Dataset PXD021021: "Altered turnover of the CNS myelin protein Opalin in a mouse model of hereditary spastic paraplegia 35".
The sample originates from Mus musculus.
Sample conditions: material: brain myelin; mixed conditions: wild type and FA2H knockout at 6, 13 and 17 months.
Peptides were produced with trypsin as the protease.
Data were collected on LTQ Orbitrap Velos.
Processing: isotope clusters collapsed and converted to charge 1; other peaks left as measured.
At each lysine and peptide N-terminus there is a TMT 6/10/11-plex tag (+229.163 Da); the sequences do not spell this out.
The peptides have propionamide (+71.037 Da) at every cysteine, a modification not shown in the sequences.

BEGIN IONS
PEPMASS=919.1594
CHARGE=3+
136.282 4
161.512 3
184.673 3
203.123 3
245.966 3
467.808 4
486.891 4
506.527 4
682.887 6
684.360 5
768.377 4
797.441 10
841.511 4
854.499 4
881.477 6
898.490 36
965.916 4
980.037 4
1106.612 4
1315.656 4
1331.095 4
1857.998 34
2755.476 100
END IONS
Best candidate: DGPNALTPPPTTPEWVKFCR
Estimated probability: 0.60
Fragment annotation:
ion	m/z
precursor	2755.476
b7	898.490
y13	1857.998
b6	797.441
b5	684.360
y14(2+)	980.037